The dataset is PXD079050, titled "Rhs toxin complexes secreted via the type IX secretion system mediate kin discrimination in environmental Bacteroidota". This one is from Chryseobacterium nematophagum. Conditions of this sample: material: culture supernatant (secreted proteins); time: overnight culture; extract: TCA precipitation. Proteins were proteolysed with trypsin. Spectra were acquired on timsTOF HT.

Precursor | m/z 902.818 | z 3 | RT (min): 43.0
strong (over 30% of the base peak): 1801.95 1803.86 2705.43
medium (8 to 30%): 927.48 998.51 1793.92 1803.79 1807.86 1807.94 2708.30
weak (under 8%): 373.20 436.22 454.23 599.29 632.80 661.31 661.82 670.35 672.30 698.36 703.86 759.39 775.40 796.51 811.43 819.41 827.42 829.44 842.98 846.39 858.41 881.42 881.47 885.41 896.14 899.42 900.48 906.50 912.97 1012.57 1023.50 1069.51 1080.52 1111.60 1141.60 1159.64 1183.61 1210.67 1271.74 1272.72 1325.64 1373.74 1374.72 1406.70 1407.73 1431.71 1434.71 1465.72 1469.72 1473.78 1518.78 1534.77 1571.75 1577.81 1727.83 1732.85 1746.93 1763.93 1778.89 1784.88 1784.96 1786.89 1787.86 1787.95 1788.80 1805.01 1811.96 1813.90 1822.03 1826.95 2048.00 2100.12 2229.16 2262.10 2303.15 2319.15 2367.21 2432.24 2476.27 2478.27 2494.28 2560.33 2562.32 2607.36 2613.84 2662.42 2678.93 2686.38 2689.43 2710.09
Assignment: VIQHEYDHIEGILFTDHLSALKK [probable, 90%]
Monoisotopic mass: 2705.4177 Da
Intensity explained: 14%
Bond coverage: 17 of 22
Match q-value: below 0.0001
Protein: Peptide deformylase (def, A0A3M7LC50)
Protein positions: 143-165
Organism: Chryseobacterium nematophagum
Observed mass: 2705.432 Da
Labelled peaks: 632.80 b10 2+, 661.31 b11 2+, 661.82 b11 2+ iso1, 796.51 y7, 842.98 y15 2+, 885.41 b7, 1012.57 y9, 1159.64 y10, 1183.61 y20 2+, 1272.72 y11, 1434.71 b12, 1778.89 b15-NH3, 1805.01 y16-NH3, 1822.03 y16, 2048.00 b17, 2100.12 y18, 2229.16 y19, 2319.15 b20, 2432.24 b21, 2476.27 y21-H2O, 2494.28 y21, 2560.33 b22, 2607.36 y22